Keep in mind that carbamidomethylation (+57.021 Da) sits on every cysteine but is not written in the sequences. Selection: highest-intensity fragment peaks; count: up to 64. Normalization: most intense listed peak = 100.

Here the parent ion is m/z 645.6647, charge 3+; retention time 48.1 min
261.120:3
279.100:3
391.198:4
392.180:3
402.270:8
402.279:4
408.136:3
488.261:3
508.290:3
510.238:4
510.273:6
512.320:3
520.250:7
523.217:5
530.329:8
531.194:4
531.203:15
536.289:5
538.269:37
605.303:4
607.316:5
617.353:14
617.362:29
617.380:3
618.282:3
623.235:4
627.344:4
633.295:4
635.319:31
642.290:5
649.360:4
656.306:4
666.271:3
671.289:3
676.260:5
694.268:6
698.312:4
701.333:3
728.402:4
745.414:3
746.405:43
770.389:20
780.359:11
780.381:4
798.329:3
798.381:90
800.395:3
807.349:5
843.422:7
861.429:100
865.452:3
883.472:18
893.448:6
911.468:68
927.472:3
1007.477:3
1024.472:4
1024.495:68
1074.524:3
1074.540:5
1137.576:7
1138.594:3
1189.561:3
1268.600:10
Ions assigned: 402.27 = y4; 530.33 = y5; 617.36 = y6; 746.41 = y7; 861.43 = y8; 1024.50 = y9; 1137.58 = y10; 391.20 = b3; 538.27 = b4; 635.32 = b5; 798.38 = b6; 911.47 = b7; 1074.52 = b8; 1189.56 = b9; 728.40 = y7-H2O; 843.42 = y8-H2O; 1007.48 = y9-NH3; 520.25 = b4-H2O; 261.12 = b4-NH3^2; 780.38 = b6-H2O; 893.45 = b7-H2O; 510.27 = a4; 770.39 = a6; 883.47 = a7; 279.10 = int YD; 392.18 = int LYD; 523.22 = int DFPY
Rank 1: KFDFPYLYDESQAIAK 90%
PTMs: none
Calculated monoisotopic mass: 1933.9462 Da
Mass error: +13.5 ppm
Intensity explained: 77%
Backbone bonds with an ion: 10 of 15
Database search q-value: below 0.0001
Measured neutral mass: 1933.972 Da
Residues the ladder does not order: K1-D3, A13-K16

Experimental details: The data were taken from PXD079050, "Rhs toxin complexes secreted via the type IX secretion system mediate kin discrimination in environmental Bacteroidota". The sample comes from Chryseobacterium nematophagum. Conditions of this sample: material: culture supernatant (secreted proteins); genotype: wild type; time: overnight culture; extract: TCA precipitation. Enzymatic digestion was performed using trypsin. Mass spectrometer: timsTOF HT.